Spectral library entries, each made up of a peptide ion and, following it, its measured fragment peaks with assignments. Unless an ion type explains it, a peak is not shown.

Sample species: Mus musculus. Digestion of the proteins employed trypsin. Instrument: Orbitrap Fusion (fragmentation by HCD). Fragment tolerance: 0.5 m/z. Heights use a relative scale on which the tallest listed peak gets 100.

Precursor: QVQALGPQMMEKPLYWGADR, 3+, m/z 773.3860
136.11 (9) "imm Y", 159.06 (8) "imm W", 175.14 (13) "y1+", 200.11 (31) "a2+", 211.11 (10) "b2-NH3+", 228.18 (14) "b2+",
338.20 (11) "b3-H2O+", 339.17 (39) "b3-NH3+", 356.21 (8) "b3+", 410.24 (29) "b4-NH3+", 604.39 (8) "y5+", 767.69 (75) "parent-H2O+++",
861.68 (33) "y14++", 880.59 (10) "y7+", 890.12 (100) "y15++", 946.67 (32) "y16++", 977.45 (48) "y8+", 978.48 (29) "y8+ iso1",
982.23 (46) "y17++", 1045.88 (17) "y18++", 1105.55 (13) "y9+", 1195.55 (7) "b11-H2O+", 1234.63 (10) "y10+"
P(correct): 0.99

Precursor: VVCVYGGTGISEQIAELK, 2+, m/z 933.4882
136.08 (69) "imm Y", 171.16 (28) "a2+", 199.18 (46) "b2+", 302.14 (92) "b3+", 373.24 (31) "a4+", 401.24 (37) "b4+",
460.28 (28) "y4+", 917.52 (49) "y8+", 918.51 (17) "y8+ iso1", 1087.63 (40) "y10+", 1188.66 (21) "y11+", 1245.66 (31) "y12+",
1246.69 (17) "y12+ iso1", 1302.70 (100) "y13+", 1303.69 (46) "y13+ iso1", 1465.71 (31) "y14+", 1466.76 (17) "y14+ iso1"
P(correct): 0.99

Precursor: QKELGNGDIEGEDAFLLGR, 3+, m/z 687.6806
129.11 (26) "b2++", 175.15 (11) "y1+", 232.15 (37) "y2+", 240.15 (11) "b2-NH3+", 339.20 (12) "y6++", 345.22 (40) "y3+",
421.83 (24) "b8++", 458.31 (49) "y4+", 482.34 (12) "b4-NH3+", 605.44 (66) "y5+", 606.43 (22) "y5+ iso1", 676.37 (49) "y6+",
677.41 (17) "y6+ iso1", 791.47 (65) "y7+", 792.45 (29) "y7+ iso1", 824.43 (22) "b8-H2O+", 825.40 (31) "b8-NH3+", 826.47 (15) "b8-NH3+ iso1",
842.42 (48) "b8+", 920.56 (30) "y8+", 921.59 (16) "y8+ iso1", 955.48 (15) "b9+", 977.55 (100) "y9+", 978.54 (52) "y9+ iso1",
1088.54 (18) "y10-H2O+", 1106.55 (59) "y10+", 1107.55 (29) "y10+ iso1"
P(correct): 0.99

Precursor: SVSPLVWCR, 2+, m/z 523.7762
157.15 (15) "y1-H2O+", 187.13 (61) "b2+", 274.15 (16) "b3+", 278.15 (6) "y2+", 387.29 (56) "y6++", 430.92 (32) "y7++",
464.20 (44) "y3+", 465.22 (12) "y3+ iso1", 563.32 (58) "y4+", 564.30 (20) "y4+ iso1", 676.39 (37) "y5+", 677.39 (19) "y5+ iso1",
773.46 (75) "y6+", 774.43 (42) "y6+ iso1", 843.42 (4) "y7-NH3+", 860.48 (100) "y7+", 861.45 (68) "y7+ iso1"
P(correct): 0.99